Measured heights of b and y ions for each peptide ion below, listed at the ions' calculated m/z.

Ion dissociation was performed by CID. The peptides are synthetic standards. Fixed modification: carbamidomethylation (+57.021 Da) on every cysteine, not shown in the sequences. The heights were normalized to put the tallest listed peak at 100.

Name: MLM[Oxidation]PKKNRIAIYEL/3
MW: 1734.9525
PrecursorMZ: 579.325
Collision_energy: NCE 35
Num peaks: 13
245.1318 2 b2
392.1672 1 b3
424.2078 2 y3
560.3297 1 y9²⁺
564.8226 1 b9²⁺
600.3412 3 b10²⁺
608.3290 2 y5
656.8832 16 b11²⁺
672.9036 3 y11²⁺
721.4131 1 y6
738.4149 36 b12²⁺
746.4213 9 y12²⁺
802.9362 100 b13²⁺

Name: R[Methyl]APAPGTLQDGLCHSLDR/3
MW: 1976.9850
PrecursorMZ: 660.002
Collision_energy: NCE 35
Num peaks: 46
242.1611 2 b2
245.6346 2 y4²⁺
290.1459 5 y2
314.1641 4 y5²⁺
333.1901 3 b7²⁺
339.2139 3 b3
389.7321 8 b8²⁺
394.1794 16 y6²⁺
403.2299 11 y3
410.2510 43 b4
450.7214 3 y7²⁺
453.7614 13 b9²⁺
479.2322 100 y8²⁺
490.2620 37 y4
507.3038 10 b5
511.2749 5 b10²⁺
536.7457 14 y9²⁺
539.7856 19 b11²⁺
564.3253 16 b6
596.3276 21 b12²⁺
600.7750 8 y10²⁺
627.3209 59 y5
665.3729 20 b7
676.3430 5 b13²⁺
707.8408 4 y12²⁺
736.3516 4 y13²⁺
744.8724 33 b14²⁺
778.4570 33 b8
784.8779 10 y14²⁺
787.3516 49 y6
788.3884 24 b15²⁺
820.3965 2 y15²⁺
844.9305 9 b16²⁺
868.9229 3 y16²⁺
900.4356 6 y7
902.4440 70 b17²⁺
904.4414 4 y17²⁺
906.5156 8 b9
957.4571 25 y8
1021.5425 58 b10
1072.4840 34 y9
1078.5640 11 b11
1191.6481 10 b12
1200.5426 16 y10
1313.6267 3 y11
1351.6787 7 b13

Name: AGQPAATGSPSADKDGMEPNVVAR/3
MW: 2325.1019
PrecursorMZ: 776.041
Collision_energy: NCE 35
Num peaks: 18
257.1244 2 b3
425.2143 2 b5
496.2514 4 b6
597.2991 3 b7
608.3112 1 y11²⁺
655.3886 9 y6
741.3526 2 b9
744.8592 1 y14²⁺
784.4312 3 y7
793.3856 9 y15²⁺
836.9016 6 y16²⁺
838.4053 2 b10
865.4124 20 y17²⁺
915.9362 24 y18²⁺
951.4547 14 y19²⁺
972.4931 2 y9
986.9733 6 y20²⁺
1035.4996 100 y21²⁺

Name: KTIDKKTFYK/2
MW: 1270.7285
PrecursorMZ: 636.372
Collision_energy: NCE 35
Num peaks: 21
230.1499 1 b2
310.1761 4 y2
343.2340 3 b3
343.6972 1 y5²⁺
457.2445 4 y3
458.2609 25 b4
465.2582 3 y7²⁺
521.8002 8 y8²⁺
558.2922 10 y4
563.3188 44 b9²⁺
572.3240 100 y9²⁺
586.3559 7 b5
686.3872 10 y5
714.4509 7 b6
814.4822 29 y6
815.4985 12 b7
929.5091 7 y7
962.5670 7 b8
1042.5931 12 y8
1125.6302 11 b9
1143.6409 11 y9

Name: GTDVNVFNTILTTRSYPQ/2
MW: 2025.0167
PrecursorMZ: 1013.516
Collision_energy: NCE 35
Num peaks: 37
407.1925 3 y3
487.2147 8 b5
494.2245 2 y4
539.7982 2 y9²⁺
586.2831 9 b6
647.3435 1 y11²⁺
650.3256 22 y5
720.8777 3 y12²⁺
733.3515 6 b7
751.3734 30 y6
766.9070 3 b14²⁺
770.4119 10 y13²⁺
810.4230 3 b15²⁺
827.4334 3 y14²⁺
847.3945 12 b8
852.4210 57 y7
876.9676 5 y15²⁺
891.9547 23 b16²⁺
934.4811 7 y16²⁺
940.4811 100 b17²⁺
948.4421 14 b9
965.5051 59 y8
985.0049 30 y17²⁺
1061.5262 9 b10
1078.5891 14 y9
1174.6102 10 b11
1179.6368 12 y10
1275.6580 10 b12
1293.6797 19 y11
1376.7056 4 b13
1440.7482 33 y12
1532.8068 8 b14
1539.8165 5 y13
1619.8387 7 b15
1653.8595 4 y14
1782.9021 94 b16
1867.9548 3 y16

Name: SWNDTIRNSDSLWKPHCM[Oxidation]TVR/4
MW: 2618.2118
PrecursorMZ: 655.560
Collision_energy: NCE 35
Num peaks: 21
274.1874 56 y2
458.7100 22 y7²⁺
477.5726 44 y11³⁺
503.1885 11 b4
522.7575 22 y8²⁺
582.9399 11 y14³⁺
595.2653 22 b10²⁺
604.2361 11 b5
615.7972 78 y9²⁺
634.9736 56 y15³⁺
638.7812 44 b11²⁺
646.6466 56 b16³⁺
672.3392 44 y10²⁺
706.3508 22 y17³⁺
715.8552 100 y11²⁺
717.3203 33 b6
744.6931 100 y18³⁺
773.3687 11 y12²⁺
844.7339 11 y20³⁺
873.4213 11 b7
916.4128 56 y7

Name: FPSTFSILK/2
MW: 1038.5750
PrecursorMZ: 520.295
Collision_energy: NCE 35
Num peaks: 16
245.1284 34 b2
260.1969 10 y2
304.1943 5 y5²⁺
332.1605 7 b3
373.2809 7 y3
398.2342 5 y7²⁺
433.2082 10 b4
460.3130 12 y4
580.2766 19 b5
607.3813 29 y5
667.3086 24 b6
708.4291 15 y6
780.3926 8 b7
795.4611 100 y7
892.5139 22 y8
893.4767 14 b8

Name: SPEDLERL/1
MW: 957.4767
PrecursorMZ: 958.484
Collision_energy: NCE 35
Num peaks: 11
288.2030 9 y2
314.1347 2 b3
417.2456 19 y3
429.1616 5 b4
530.3297 100 y4
542.2457 5 b5
645.3566 68 y5
671.2883 9 b6
774.3992 27 y6
827.3893 54 b7
871.4520 7 y7

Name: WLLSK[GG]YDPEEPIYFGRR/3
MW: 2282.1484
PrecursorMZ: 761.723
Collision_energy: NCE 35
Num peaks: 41
300.1707 10 b2
331.2201 1 y2
349.6903 2 y5²⁺
371.7159 3 b5²⁺
388.2415 2 y3
406.2323 3 y6²⁺
413.2547 5 b3
453.2476 2 b6²⁺
454.7587 15 y7²⁺
500.2867 4 b4
510.7611 6 b7²⁺
519.2800 12 y8²⁺
535.3099 2 y4
559.2875 4 b8²⁺
583.8013 7 y9²⁺
623.8088 8 b9²⁺
632.3276 100 y10²⁺
688.3301 8 b10²⁺
689.8411 17 y11²⁺
698.3733 10 y5
736.8564 9 b11²⁺
742.4246 17 b5
771.3728 26 y12²⁺
793.3985 2 b12²⁺
811.4573 3 y6
874.9301 4 b13²⁺
892.4418 19 y13²⁺
905.4880 6 b6
908.5101 6 y7
935.9578 63 y14²⁺
948.4644 8 b14²⁺
976.9751 3 b15²⁺
992.4998 90 y15²⁺
1020.5149 21 b7
1037.5527 2 y8
1049.0419 6 y16²⁺
1117.5676 2 b8
1166.5953 1 y9
1246.6102 2 b9
1263.6481 9 y10
1375.6528 3 b10